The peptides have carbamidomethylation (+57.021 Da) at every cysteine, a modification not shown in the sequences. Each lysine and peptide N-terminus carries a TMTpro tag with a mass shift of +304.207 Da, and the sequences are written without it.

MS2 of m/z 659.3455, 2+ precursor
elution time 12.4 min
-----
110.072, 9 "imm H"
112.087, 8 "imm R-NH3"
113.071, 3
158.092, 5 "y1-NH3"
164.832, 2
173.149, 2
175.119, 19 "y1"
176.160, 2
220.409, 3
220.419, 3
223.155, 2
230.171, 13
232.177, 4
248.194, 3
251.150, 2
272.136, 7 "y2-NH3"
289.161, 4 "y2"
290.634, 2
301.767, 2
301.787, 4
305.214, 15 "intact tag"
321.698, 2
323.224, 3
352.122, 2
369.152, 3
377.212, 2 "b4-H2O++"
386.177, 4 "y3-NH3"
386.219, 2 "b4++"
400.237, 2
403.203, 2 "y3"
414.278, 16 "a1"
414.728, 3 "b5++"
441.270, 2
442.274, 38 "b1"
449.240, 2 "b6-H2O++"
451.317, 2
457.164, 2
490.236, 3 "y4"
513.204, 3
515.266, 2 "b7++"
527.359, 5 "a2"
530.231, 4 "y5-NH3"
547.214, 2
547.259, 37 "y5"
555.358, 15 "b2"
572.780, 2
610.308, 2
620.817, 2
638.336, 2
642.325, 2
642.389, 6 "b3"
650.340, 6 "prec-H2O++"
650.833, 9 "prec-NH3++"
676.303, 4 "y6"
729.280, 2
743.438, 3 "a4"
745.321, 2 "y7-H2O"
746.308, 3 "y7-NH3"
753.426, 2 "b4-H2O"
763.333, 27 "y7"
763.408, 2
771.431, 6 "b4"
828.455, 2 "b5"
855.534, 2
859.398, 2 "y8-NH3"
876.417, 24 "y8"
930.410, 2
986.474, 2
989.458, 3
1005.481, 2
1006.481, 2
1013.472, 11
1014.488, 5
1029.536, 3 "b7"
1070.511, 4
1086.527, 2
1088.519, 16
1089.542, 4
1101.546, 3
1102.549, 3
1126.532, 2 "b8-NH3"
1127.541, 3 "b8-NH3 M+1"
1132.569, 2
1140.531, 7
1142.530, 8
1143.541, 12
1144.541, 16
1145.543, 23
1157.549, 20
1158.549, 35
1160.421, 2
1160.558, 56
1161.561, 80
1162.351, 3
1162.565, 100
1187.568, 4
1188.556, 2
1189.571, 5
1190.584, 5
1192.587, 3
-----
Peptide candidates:
* HISEGSNNR, almost certain
Molecular formula: C47[13C]7H89N17[15N]2O19
Matched intensity: 37%
Bond coverage: 8 of 8
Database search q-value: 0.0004
Measured neutral mass: 1316.676 Da
Order not shown by the fragments: none

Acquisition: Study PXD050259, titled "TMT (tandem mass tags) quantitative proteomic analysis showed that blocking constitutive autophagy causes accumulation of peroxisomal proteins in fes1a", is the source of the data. The origin of the sample is Arabidopsis thaliana. Recorded for this sample: material: seedlings; medium: MS solid medium. Proteins were digested with trypsin. Run on Q Exactive HF, fragmented with HCD.